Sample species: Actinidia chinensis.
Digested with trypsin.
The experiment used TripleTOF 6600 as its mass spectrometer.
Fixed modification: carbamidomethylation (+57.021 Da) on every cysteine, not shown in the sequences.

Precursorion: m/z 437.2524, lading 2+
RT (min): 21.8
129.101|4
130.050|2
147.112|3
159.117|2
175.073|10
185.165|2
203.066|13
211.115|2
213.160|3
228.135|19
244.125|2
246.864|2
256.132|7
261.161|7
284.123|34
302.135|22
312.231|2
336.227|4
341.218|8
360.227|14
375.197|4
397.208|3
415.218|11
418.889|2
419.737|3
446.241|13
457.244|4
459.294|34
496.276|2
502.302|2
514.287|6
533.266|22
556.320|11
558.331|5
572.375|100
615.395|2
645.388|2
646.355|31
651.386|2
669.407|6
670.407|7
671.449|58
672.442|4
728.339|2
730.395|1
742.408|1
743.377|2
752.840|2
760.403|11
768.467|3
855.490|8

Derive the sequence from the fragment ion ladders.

With a charge of 2+, the precursor at m/z 437.2524 amounts to 872.490 Da as a neutral molecule.

y series, reading in from the C-terminus, initial value water plus a proton (19.018):
y1 147.112: +128.094 = K
y2 261.161: +114.049 = N
y3 360.227: +99.066 = V
y4 459.294: +99.067 = V
y5 572.375: +113.081 = L/I
y6 671.449: +99.074 = V
Step from the last y ion to MH+: 202.05 = a gap consistent with D + S

b series, read from the N-terminus, starting from a proton (1.007):
b2 203.066: +202.059 = a gap consistent with A + M, or D + S
b3 302.135: +99.069 = V
b4 415.218: +113.083 = L/I
b5 514.287: +99.069 = V
Gap from the last b ion to MH+ - H2O: 341.20 = residues not identified by this step

These steps get as far as {202.059}VLVVNK, leaving the gaps open. Each L may be isoleucine.

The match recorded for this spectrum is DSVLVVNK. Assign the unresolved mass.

- DS: calculated 202.059, observed 202.059
Its calculated mass is 872.497 Da, and the precursor gives 872.490.

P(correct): 0.90
Peak assignments:
- 129.101: y1-18
- 147.112: y1
- 175.073: a2
- 185.165: internal-VL-28
- 203.066: b2
- 213.160: internal-VL
- 244.125: y2-17
- 261.161: y2
- 284.123: b3-18
- 302.135: b3
- 312.231: internal-VLV
- 336.227: y6^2
- 360.227: y3
- 397.208: b4-18
- 415.218: b4
- 459.294: y4
- 496.276: b5-18
- 514.287: b5
- 572.375: y5
- 671.449: y6